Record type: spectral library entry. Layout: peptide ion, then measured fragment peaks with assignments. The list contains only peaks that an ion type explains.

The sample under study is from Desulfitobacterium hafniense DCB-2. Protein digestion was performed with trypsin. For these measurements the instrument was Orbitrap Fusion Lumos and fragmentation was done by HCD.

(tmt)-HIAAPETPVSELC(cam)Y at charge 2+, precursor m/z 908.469
133.044	12	immonium C(cam)
169.135	18	internal PV-CO
197.130	11	internal PV
217.084	11	internal SE
227.104	6	internal PE
230.172	15	cleaved tag
266.152	15	internal PVS-H2O
274.124	6	internal LC(cam)
284.163	10	internal PVS
310.142	10	internal PET-H2O
324.104	10	y2-H2O
328.153	11	internal PET
339.237	6	a1
342.115	21	y2
367.232	39	b1
413.206	8	internal PVSE
452.322	6	a2
466.267	11	b7-H2O++
475.273	8	b7++
480.317	35	b2
523.800	5	b8++
551.355	60	b3
594.397	7	a4
622.392	100	b4
820.494	7	a6
848.489	24	b6
921.542	8	a7
931.526	23	b7-H2O
949.537	32	b7
How sure: near certain

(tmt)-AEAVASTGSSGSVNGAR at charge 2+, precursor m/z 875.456
158.094	11	y1-NH3
172.073	12	internal NG
175.120	29	y1
230.172	81	cleaved tag
243.111	11	internal NGA
273.214	35	a1
301.210	48	b1
303.180	17	y3
400.197	19	y4-NH3
402.258	35	a2
417.223	13	y4
430.254	91	b2
473.297	40	a3
501.291	100	b3
572.364	12	a4
600.360	72	b4
660.346	10	y7
671.399	48	b5
747.379	13	y8
758.429	14	b6
834.417	10	y9
891.434	33	y10
916.500	10	b8
992.484	24	y11
1003.536	17	b9
1079.514	52	y12
1150.552	95	y13
1206.629	13	a12
1216.606	12	b12-H2O
1234.619	14	b12
1249.623	44	y14
1320.660	53	y15
1431.689	11	y16-H2O
1449.702	27	y16
How sure: near certain

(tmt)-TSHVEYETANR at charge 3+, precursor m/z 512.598
110.072	45	immonium H
136.077	15	immonium Y
158.094	6	y1-NH3
175.120	21	y1
201.125	7	internal VE-CO
229.120	6	internal VE
230.172	7	cleaved tag
265.120	11	internal EY-CO
269.155	5	b3-H2O++
272.137	15	y2-NH3
278.160	58	b3++
293.115	8	internal EY
327.695	12	b4++
331.221	16	b1
343.175	5	y3-NH3
360.202	10	y3
390.258	10	a2
392.217	19	b5++
400.243	12	b2-H2O
418.254	69	b2
444.224	5	y4-NH3
461.250	40	y4
527.319	38	a3
537.303	11	b3-H2O
555.314	100	b3
572.284	5	y5-H2O
590.294	27	y5
654.383	6	b4
753.358	56	y6
783.426	5	b5
864.391	18	y7-H2O
882.402	50	y7
981.471	11	y8
How sure: near certain

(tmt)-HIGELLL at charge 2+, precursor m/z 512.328
102.056	3	immonium E
132.103	5	y1
171.114	1	internal IG
187.073	4	internal GE
227.177	1	y2-H2O
230.172	14	cleaved tag
243.136	3	internal EL
245.188	8	y2
300.158	6	internal IGE
333.695	51	b4++
339.237	6	a1
367.232	51	b1
390.238	11	b5++
452.322	3	a2
480.317	19	b2
537.339	18	b3
638.387	19	a4
666.382	100	b4
751.472	14	a5
779.466	29	b5
864.554	1	a6
892.551	2	b6
How sure: near certain